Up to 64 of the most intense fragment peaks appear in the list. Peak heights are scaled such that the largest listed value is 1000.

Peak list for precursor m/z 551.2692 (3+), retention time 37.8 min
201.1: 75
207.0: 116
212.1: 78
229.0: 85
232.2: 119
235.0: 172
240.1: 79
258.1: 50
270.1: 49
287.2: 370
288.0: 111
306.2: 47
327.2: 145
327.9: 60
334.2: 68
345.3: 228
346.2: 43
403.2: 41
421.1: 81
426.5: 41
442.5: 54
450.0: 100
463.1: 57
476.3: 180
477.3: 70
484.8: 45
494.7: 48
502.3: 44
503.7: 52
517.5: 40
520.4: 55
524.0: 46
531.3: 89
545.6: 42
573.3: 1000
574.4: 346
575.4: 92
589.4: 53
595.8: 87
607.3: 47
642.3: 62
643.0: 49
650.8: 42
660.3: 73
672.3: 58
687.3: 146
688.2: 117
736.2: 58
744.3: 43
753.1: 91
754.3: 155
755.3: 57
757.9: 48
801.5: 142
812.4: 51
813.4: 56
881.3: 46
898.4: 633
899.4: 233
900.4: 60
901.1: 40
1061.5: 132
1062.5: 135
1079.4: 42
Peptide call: M[+15.9949]SVEKYPNNPMLGR [0.99]
Modified residues: oxidation on M1 | Chemical formula: C70H114N20O22S2 | Mass error: -0.0 ppm | Explained intensity: 68% | Cleavages seen: 12 of 13 | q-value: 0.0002 | Residues the ladder does not order: G13-R14
Fragment matches: 232.2 y2, 345.3 y3, 476.3 y4, 573.3 y5, 287.2 y5++, 687.3 y6, 801.5 y7, 898.4 y8, 450.0 y8++, 1061.5 y9, 753.1 y13++, 235.0 b2, 334.2 b3, 463.1 b4, 754.3 b6, 1079.4 b9, 327.2 y3-H2O, 1062.5 b9-NH3, 207.0 a2, 306.2 a3, 531.3 y9++ or b9-H2O++, 477.3 y4 13C, 574.4 y5 13C, 755.3 b6 13C, 899.4 y8 13C

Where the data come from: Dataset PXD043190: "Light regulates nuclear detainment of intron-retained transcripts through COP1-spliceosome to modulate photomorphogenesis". Biological source: Arabidopsis thaliana. Proteins were cut into peptides with trypsin. Peptides were fragmented with HCD and the spectra were recorded on Orbitrap Fusion. Fragment masses are of low resolution, good to about 0.5 m/z.